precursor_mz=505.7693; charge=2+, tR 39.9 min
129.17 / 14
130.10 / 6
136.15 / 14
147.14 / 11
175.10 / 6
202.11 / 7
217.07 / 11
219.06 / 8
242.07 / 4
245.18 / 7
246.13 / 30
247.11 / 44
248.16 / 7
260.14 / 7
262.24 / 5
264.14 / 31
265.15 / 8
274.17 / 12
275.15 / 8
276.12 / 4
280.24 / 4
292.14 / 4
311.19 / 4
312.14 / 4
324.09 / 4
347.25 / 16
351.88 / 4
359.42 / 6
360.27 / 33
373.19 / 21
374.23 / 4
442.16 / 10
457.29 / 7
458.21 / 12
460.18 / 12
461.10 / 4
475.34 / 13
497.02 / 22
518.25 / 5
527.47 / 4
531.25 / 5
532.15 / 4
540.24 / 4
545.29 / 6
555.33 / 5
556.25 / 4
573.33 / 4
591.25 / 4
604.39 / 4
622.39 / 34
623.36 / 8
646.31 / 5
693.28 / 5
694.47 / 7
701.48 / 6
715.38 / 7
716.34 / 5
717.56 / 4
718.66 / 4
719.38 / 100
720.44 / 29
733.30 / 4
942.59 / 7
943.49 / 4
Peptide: QYPFQSLK
Estimated probability: 0.99
Other possibilities: -
Formula: C48H71N11O13
Precursor error: +0.8 ppm
Share of listed intensity explained: 57%
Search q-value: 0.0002
Residues the ladder does not order: none
Matched peaks:
| m/z | ion |
|---|---|
| 147.14 | y1 |
| 260.14 | y2 |
| 347.25 | y3 |
| 475.34 | y4 |
| 622.39 | y5 |
| 719.38 | y6 |
| 360.27 | y6^2+ |
| 442.16 | y7^2+ |
| 292.14 | b2 |
| 129.17 | y1-H2O |
| 457.29 | y4-H2O |
| 458.21 | y4-NH3 |
| 604.39 | y5-H2O |
| 701.48 | y6-H2O |
| 274.17 | b2-H2O |
| 518.25 | b4-H2O |
| 646.31 | b5-H2O |
| 733.30 | b6-H2O |
| 264.14 | a2 |
| 497.02 | p-H2O^2+ |
| 136.15 | imm. Y |
| 623.36 | y5 isotope |
| 720.44 | y6 isotope |

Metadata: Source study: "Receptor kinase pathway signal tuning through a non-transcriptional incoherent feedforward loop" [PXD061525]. Sampled organism(s): Arabidopsis thaliana. Sample conditions: treatment: CLE45 peptide; material: roots; dose: 20 nM; time: 3 h treatment; extract: anti-GFP immunoprecipitate, gel lane 15-250 kDa. Proteolysis was carried out with trypsin. Acquired on Orbitrap Fusion. Low-resolution MS/MS; allow 0.5 m/z on fragment masses.